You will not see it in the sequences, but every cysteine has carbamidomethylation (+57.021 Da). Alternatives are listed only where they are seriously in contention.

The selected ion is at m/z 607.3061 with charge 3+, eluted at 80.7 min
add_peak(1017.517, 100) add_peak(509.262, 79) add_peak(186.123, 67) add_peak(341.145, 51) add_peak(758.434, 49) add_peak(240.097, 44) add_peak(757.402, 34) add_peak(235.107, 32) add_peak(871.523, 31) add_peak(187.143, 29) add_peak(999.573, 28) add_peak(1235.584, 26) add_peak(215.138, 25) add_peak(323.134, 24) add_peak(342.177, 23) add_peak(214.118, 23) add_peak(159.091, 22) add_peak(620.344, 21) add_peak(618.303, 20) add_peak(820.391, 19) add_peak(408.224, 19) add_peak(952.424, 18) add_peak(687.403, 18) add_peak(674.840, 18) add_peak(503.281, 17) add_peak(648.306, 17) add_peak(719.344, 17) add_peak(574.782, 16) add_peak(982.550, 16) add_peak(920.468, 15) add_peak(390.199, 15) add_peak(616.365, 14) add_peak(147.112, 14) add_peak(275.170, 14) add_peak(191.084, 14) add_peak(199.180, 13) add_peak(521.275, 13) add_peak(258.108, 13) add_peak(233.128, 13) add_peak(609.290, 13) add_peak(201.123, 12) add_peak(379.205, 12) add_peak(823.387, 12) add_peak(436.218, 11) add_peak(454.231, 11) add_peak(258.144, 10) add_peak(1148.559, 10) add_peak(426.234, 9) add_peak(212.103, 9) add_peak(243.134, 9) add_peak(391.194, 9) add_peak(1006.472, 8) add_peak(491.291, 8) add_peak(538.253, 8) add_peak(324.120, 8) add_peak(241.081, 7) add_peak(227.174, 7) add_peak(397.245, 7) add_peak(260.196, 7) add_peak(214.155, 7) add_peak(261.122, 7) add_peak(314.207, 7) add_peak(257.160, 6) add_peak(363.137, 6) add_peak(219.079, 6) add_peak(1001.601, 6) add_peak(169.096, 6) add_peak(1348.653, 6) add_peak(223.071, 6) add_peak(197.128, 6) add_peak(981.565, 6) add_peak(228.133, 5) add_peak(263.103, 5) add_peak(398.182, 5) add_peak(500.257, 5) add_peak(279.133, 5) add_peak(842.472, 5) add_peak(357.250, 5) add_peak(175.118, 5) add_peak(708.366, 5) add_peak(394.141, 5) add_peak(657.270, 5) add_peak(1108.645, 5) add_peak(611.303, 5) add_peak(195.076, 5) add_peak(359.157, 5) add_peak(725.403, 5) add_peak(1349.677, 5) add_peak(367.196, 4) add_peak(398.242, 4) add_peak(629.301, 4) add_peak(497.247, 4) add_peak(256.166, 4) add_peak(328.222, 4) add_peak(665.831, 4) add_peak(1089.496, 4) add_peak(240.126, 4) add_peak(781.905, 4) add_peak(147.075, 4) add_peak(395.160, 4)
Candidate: EQTLISMPYHVCTLK (almost certain)
Monoisotopic mass: 1818.9008 Da
Precursor mass error: -2.4 ppm
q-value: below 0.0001
Protein match: Translocation protein SEC63 homolog (SEC63, Q9UGP8)
Residues: 660-674
Protein's organism: Homo sapiens
Peaks accounted for:
ion	m/z
y1 +K	147.112
y2 +L	260.196
y4 +CT	521.275
y5 +V	620.344
y6 +H	757.402
y6++	379.205
y7 +Y	920.468
y8 +P	1017.517
y8++	509.262
y9 +M	1148.559
y9++	574.782
y10 +S	1235.584
y10++	618.303
y11++ +I	674.840
y13++ +TL	781.905
b2 +EQ	258.108
b3 +T	359.157
y8-H2O++	500.257
y10-H2O++	609.290
y11-H2O++	665.831
b2-H2O	240.097
b2-NH3	241.081
b3-H2O	341.145
b4-H2O	454.231
int(LIS)	314.207
int(TLI)	328.222
int(PYH)	398.182
int(PYHV)	497.247

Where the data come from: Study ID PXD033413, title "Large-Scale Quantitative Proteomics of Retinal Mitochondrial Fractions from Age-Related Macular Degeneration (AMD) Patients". Sample: Homo sapiens. Conditions of this sample: material: retinal pigment epithelium, organelle-enriched fraction; clinical group: no AMD (Minnesota Grading System stage 1). Enzyme: trypsin. Acquisition instrument: Orbitrap Fusion Lumos.